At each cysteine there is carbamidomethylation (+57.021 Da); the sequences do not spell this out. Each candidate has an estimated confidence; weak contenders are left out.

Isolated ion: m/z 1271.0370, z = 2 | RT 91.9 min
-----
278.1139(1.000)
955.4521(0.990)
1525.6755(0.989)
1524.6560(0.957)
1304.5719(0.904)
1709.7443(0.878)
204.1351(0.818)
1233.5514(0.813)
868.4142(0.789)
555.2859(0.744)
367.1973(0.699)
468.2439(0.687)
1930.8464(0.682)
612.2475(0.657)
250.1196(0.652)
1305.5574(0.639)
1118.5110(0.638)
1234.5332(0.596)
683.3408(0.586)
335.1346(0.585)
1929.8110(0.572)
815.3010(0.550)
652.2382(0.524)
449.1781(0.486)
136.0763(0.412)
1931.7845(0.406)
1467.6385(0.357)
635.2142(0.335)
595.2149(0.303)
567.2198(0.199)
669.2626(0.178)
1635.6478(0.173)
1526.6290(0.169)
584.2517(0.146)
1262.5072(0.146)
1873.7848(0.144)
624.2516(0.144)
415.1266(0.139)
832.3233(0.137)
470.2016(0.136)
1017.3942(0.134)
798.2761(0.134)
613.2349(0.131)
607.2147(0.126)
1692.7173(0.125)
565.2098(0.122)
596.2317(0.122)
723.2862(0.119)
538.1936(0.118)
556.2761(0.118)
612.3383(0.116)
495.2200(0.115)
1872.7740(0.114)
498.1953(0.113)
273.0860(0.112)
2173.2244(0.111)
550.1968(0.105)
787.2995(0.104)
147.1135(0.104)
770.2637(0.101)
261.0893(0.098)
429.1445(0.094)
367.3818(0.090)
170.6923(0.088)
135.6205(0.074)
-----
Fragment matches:
136.0763	imm(Y)
147.1135	y1
204.1351	y2
250.1196	a2
261.0893	b2-NH3
278.1139	b2
335.1346	b3
367.1973	y3
449.1781	b4
468.2439	y4
498.1953	internal YGNY
555.2859	y5
595.2149	b5-NH3
612.2475	b5
652.2382	b6-NH3
669.2626	b6
683.3408	y6
815.3010	b7-NH3
832.3233	b7
868.4142	y8
955.4521	y9
1017.3942	b9
1118.5110	y10
1233.5514	y11
1262.5072	p-NH3²⁺
1304.5719	y12
1467.6385	y13
1524.6560	y14
1692.7173	y16-NH3
1709.7443	y16
1872.7740	y17
1873.7848	y17+i
1929.8110	y18
Hits:
1. NYGNYGYGQGYADYSGQQSTYGK, probability 99%
Theoretical neutral mass: 2540.0517 Da; Mass error: +3.1 ppm; Matched intensity: 71%; Backbone bonds with an ion: 19 of 22

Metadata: The sample was sourced from Homo sapiens. The sample: material: cell line. MS/MS fragmentation: HCD.